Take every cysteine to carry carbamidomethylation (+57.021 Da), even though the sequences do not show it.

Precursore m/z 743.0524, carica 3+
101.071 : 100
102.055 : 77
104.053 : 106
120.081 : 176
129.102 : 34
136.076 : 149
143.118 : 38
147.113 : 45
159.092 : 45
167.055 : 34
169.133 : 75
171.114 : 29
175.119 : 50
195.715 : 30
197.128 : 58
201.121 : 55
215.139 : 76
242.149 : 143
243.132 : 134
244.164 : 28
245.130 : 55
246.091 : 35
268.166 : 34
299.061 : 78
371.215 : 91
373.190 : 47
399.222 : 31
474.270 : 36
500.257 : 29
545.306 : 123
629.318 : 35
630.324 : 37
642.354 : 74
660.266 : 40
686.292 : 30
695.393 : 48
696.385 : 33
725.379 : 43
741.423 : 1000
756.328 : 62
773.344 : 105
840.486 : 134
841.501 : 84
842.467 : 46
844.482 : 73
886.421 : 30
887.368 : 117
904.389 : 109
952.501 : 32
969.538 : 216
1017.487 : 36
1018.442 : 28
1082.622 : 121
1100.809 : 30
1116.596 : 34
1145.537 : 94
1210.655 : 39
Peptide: MNEGDILMLQLEVPVAAVER (0.99)
Error: -1.5 ppm | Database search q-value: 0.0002 | Protein: Ribokinase (rbsK2, Q1MM84) | Location: 126-145 | Taxon: Rhizobium johnstonii | Precursor neutral mass: 2226.135 Da | Residues the ladder does not order: M1-N2, E3-I6, P14-V15, A17-E19
Peak identities: Q immonium 101.07, E immonium 102.06, M immonium 104.05, int(VA-CO) 143.12, int(VP-CO) 169.13, int(VA) 171.11, y1 175.12, int(VP) 197.13, int(LE-CO) 215.14, int(LQ) 242.15, int(LE) 243.13, int(LM) 245.13, b2 246.09, int(PVA) 268.17, y7^2+ 371.22, int(MLQ) 373.19, int(GDIL) 399.22, y4 474.27, y5 545.31, b6 660.27, y7 741.42, b7-NH3 756.33, b7 773.34, y8 840.49, b8-NH3 887.37, b8 904.39, y9-NH3 952.50, y9 969.54, b9 1017.49, y10 1082.62, b10 1145.54

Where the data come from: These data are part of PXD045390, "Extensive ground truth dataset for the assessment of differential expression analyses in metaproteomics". Digestion was done with trypsin. Note that the data were acquired on Orbitrap Exploris 480 with HCD fragmentation.